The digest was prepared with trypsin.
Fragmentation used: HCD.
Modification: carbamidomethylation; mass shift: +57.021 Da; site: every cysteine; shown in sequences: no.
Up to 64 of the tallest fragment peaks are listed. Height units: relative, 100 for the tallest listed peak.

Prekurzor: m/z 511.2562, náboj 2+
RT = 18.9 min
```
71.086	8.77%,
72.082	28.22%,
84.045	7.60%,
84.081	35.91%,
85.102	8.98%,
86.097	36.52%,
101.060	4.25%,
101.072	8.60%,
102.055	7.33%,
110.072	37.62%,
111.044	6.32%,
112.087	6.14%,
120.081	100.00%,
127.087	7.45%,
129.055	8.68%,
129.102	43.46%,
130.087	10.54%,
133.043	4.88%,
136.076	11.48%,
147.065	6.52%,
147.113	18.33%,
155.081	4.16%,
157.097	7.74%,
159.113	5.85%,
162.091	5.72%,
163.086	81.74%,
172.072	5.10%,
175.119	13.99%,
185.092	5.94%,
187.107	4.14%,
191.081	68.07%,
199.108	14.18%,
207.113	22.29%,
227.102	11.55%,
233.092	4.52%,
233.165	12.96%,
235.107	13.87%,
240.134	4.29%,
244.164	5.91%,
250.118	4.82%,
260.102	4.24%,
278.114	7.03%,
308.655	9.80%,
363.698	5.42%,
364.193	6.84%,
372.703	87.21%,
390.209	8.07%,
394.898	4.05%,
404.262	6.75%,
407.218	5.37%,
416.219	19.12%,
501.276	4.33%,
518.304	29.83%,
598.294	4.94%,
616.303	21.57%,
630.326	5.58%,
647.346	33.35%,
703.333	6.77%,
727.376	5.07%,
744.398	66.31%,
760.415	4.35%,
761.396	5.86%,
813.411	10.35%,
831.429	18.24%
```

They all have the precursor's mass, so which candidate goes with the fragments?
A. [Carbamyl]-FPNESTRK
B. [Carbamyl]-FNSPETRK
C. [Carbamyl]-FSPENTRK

Answer: C
Matched b and y fragment ions: 5 for A, 5 for B and 10 for C.

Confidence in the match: 99%
Explained peaks: immonium E-H2O 84.045, immonium K-NH3 84.081, immonium E 102.055, immonium R-NH3 112.087, immonium F 120.081, y1-H2O 129.102, y1-NH3 130.087, y1 147.113, internal SP-CO 157.097, a1 163.086, internal SP 185.092, b1 191.081, internal PE-CO 199.108, internal PE 227.102, a2 250.118, b2-H2O 260.102, b2 278.114, y6-H2O^2 363.698, y6-NH3^2 364.193, y6^2 372.703, y3 404.262, y7-H2O^2 407.218, y7^2 416.219, y4-NH3 501.276, y4 518.304, internal PENTR 598.294, y5-NH3 630.326, y5 647.346, y6-NH3 727.376, y6 744.398, y7 831.429